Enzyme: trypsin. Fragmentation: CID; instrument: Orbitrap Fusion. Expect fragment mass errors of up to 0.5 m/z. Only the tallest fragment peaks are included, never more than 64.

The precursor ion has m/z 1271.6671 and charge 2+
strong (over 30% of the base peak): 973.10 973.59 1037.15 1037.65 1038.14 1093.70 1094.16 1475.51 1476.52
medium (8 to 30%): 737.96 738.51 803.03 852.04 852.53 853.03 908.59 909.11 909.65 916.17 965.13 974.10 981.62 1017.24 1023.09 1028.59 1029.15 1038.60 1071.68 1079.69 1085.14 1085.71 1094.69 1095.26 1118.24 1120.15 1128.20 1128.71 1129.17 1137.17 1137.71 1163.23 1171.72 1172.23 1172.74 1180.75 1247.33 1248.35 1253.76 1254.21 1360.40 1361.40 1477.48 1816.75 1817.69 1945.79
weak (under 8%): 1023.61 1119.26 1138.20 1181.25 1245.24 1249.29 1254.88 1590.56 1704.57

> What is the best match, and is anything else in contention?
[TMT6plex]-SK[TMT6plex]ELTTEIDNNIEQISSY
ID confidence: very strong, 99%

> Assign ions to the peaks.
803.03 -> b3; 916.17 -> b4; 1017.24 -> b5; 1118.24 -> b6; 1247.33 -> b7; 1360.40 -> b8; 1475.51 -> b9; 1816.75 -> b12; 1945.79 -> b13; 973.59 -> b13(2+); 1037.65 -> b14(2+); 1094.16 -> b15(2+); 1119.26 -> b6+i; 1248.35 -> b7+i; 1361.40 -> b8+i; 1476.52 -> b9+i; 1817.69 -> b12+i